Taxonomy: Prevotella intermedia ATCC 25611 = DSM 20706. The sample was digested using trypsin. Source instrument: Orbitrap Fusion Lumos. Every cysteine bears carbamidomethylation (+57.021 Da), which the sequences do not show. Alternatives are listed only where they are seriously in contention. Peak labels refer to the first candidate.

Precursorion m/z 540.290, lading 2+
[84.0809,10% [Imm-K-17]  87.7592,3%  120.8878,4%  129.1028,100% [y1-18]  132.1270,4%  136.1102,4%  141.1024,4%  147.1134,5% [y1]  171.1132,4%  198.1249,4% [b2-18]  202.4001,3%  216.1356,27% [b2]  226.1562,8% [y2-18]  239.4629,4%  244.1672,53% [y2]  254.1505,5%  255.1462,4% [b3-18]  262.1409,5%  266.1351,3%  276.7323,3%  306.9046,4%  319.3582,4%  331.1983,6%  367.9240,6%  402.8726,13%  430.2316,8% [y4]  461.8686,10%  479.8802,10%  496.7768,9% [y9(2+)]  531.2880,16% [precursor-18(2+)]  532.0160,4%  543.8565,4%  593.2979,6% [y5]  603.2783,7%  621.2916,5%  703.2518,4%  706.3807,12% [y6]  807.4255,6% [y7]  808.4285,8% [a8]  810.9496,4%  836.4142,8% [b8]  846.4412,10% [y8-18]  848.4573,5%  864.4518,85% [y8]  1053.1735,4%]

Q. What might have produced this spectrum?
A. SKGTLYGEPK, secure, 99%